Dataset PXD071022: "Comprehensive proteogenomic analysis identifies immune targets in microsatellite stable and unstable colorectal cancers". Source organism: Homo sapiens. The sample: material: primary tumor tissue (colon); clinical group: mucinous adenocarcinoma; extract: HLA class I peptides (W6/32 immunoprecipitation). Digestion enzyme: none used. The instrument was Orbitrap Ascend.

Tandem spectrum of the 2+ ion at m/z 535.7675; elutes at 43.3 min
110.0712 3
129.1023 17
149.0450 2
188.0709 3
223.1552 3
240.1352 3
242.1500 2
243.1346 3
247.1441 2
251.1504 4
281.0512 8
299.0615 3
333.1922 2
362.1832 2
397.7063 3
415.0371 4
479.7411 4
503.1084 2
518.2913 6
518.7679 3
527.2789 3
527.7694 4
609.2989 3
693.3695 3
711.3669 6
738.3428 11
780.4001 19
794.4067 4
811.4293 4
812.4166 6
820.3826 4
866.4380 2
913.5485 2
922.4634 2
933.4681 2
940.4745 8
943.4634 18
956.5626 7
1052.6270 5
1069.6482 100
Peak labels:
mz,ion
110.0712,imm H
223.1552,a2+
251.1504,b2+
333.1922,y2+
362.1832,b3-H2O+
609.2989,b6+
738.3428,b7+
820.3826,y7+
866.4380,b8+
933.4681,y8+
Peptide: HLEASAEKW [0.90]
Modified residues: none | Molecular formula: C48H71N13O15 | Calculated monoisotopic mass: 1069.5193 Da | Precursor mass error: +1.1 ppm | Intensity explained: 13% | Backbone bonds with an ion: 5 of 8 | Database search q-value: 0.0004 | Protein match: Utrophin (UTRN, P46939) | Residues: 2553-2561